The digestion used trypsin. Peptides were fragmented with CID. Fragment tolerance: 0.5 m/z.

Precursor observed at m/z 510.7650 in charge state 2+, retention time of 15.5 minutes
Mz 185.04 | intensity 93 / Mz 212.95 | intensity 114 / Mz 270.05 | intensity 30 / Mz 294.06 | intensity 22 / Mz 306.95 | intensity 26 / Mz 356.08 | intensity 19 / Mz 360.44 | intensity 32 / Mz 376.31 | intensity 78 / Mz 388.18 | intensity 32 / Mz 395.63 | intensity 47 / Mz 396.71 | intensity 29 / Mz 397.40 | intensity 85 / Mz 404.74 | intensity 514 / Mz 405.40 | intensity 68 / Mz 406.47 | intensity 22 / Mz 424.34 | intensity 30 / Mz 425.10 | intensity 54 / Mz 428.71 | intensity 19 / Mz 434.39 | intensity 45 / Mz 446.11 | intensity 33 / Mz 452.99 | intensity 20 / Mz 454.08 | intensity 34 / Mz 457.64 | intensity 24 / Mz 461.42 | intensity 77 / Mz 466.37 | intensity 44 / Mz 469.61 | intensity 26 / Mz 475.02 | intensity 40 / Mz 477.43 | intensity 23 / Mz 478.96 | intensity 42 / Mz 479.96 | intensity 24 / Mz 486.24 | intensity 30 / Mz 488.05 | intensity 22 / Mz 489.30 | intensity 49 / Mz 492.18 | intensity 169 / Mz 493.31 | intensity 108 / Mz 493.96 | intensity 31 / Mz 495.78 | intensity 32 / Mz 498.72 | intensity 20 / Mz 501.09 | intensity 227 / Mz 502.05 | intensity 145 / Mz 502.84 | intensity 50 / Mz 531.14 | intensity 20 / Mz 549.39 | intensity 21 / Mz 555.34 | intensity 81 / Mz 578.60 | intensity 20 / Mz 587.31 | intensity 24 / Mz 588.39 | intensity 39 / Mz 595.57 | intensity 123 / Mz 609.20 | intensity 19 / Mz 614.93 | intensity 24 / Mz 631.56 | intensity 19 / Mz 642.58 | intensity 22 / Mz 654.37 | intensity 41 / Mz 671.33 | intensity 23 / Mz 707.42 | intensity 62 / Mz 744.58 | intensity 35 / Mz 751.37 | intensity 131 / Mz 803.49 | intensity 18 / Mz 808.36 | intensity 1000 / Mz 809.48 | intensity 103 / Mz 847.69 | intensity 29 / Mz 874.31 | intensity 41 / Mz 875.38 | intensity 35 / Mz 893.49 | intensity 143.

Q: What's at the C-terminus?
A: Lysine, written K.

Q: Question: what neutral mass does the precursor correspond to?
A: 1019.515 Da, found by subtracting 1.00728 from the m/z and multiplying the difference by 2.

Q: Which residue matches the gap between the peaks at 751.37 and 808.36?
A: The two peaks differ by 56.99; this matches glycine (G), residue mass 57.02.

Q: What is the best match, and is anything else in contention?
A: VIGPVTM(+15.99)C(+57.02)K (confidence 0.99)

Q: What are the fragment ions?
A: y3 (454.08), y4 (555.34), y5 (654.37), y6 (751.37), y7 (808.36), y7²⁺ (404.74), b2 (212.95), b3 (270.05), b5 (466.37), b8 (874.31), b6-H2O (549.39), a2 (185.04), y7+i (809.48)

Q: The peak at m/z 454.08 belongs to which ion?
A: m/z 454.08 corresponds to y3, i.e. the last 3 residues (MCK), charge 1+.

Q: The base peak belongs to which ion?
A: Peak m/z 808.36 -> y7: the last 7 residues (GPVTMCK), charge 1+.